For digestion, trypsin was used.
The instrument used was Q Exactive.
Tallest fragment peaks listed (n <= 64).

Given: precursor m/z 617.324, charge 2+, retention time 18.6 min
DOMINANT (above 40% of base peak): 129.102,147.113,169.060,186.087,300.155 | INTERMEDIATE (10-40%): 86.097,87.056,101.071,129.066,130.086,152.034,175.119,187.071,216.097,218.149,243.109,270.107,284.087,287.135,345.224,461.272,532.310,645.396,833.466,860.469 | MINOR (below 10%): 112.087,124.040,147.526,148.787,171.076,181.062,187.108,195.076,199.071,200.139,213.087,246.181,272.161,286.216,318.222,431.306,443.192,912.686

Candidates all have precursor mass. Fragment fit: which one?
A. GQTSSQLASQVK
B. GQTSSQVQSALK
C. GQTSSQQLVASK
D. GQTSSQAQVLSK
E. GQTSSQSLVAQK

It's A: GQTSSQLASQVK.

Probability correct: 0.99
Ion assignments: 86.097 = immonium L/I, 101.071 = immonium Q, 129.102 = y_1-H2O, 130.086 = y_1-NH3, 147.113 = y_1, 169.060 = b_2-NH3, 186.087 = b_2, 216.097 = int(SQ), 246.181 = y_2, 270.107 = b_3-NH3, 272.161 = int(LAS), 287.135 = b_3, 443.192 = b_5-H2O, 461.272 = y_4, 532.310 = y_5, 645.396 = y_6